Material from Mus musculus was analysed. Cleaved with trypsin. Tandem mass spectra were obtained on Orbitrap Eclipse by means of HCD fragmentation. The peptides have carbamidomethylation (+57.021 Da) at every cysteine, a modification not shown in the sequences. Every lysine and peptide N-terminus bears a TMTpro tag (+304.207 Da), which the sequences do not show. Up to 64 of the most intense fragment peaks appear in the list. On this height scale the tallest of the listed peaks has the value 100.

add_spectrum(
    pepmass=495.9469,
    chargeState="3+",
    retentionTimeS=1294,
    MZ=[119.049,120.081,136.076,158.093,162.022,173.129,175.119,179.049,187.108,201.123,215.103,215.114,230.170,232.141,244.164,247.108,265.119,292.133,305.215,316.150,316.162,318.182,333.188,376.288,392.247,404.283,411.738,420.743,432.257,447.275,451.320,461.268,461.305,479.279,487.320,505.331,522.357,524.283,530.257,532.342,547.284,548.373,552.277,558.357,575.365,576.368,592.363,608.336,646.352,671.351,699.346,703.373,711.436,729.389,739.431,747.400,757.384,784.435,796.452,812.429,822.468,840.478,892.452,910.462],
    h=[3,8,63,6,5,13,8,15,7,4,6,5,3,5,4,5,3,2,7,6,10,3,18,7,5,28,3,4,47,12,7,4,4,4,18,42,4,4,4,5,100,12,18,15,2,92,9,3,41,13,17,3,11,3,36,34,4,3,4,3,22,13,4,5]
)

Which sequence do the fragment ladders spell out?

Precursor record: m/z 495.9469 | charge 3+ | neutral mass 1484.819 Da.

y ladder, starting at 19.018 for water plus a proton, read from the C-terminus:
y1 175.119: +156.101 = R
y2 232.141: +57.022 = G
y3 333.188: +101.047 = T
y4 432.257: +99.069 = V
y5 547.284: +115.027 = D
y6 646.352: +99.068 = V
y7 747.400: +101.048 = T
y8 910.462: +163.062 = Y
Mass difference, last y ion to MH+: 575.36 = residues left unassigned

b series, N-terminal end first, starting from the mass of a proton (1.007):
b1 404.283: +403.276 = V with the terminal +304.21
b2 505.331: +101.048 = T
b3 576.368: +71.037 = A
b4 739.431: +163.063 = Y
b5 840.478: +101.047 = T

The spectrum is assigned to VTAYTVDVTGR, calculated mass 1484.816 Da.

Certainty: almost certain, 99%
Assigned peaks: y_5 547.284; b_3 576.368; imm Y 136.076; y_4 432.257; b_2 505.331; y_6 646.352; b_4 739.431; y_7 747.400; b_1 404.283; b_5-H2O 822.468; y_3 333.188; b_2-H2O 487.320; b_3-H2O 558.357; b_5 840.478; int. TV-CO 173.129; a_3 548.373; a_4 711.436; y_3-NH3 316.162; y_1 175.119; a_1 376.288; tag ion 305.215; int. VD-CO 187.108; y_1-NH3 158.093; int. TVD 316.150; int. VD 215.103; y_2 232.141; int. YT-H2O 247.108; y_2-NH3 215.114; y_8 910.462; int. TV 201.123; y_8-H2O 892.452; y_5-NH3 530.257; y_7-H2O 729.389; int. YT 265.119